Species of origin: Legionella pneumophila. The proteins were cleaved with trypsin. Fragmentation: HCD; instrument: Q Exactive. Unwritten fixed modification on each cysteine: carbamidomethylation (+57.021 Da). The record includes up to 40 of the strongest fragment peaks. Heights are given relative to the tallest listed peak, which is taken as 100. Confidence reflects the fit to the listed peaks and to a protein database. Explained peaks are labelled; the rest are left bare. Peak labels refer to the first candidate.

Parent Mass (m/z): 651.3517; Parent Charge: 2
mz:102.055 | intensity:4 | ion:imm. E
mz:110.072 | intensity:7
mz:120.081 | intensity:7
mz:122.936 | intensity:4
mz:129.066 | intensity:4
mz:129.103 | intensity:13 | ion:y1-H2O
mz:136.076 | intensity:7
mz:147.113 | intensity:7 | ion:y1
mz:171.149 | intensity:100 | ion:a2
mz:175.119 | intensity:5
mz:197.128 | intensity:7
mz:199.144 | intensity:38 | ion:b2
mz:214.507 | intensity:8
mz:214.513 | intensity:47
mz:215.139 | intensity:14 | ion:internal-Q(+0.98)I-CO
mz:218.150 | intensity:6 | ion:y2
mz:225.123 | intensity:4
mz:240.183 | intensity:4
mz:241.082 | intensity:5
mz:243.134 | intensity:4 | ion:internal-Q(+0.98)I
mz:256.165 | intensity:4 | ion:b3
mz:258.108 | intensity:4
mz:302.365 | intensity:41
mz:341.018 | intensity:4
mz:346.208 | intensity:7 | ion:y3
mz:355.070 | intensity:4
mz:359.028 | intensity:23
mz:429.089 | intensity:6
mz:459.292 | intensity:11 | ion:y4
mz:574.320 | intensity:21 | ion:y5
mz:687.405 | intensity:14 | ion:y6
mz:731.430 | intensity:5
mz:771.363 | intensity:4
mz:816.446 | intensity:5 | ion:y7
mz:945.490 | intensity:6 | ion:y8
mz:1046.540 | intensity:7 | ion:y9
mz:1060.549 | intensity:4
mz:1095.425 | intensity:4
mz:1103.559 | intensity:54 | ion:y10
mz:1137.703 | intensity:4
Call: VVGTEQ(+0.98)IDLQAK [very high]
PTMs: deamidation on Q6 | Monoisotopic mass: 1300.6874 Da | Mass error: +1.1 ppm | Intensity explained: 59% | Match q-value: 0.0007 | Measured neutral mass: 1300.689 Da | Residues the ladder does not order: none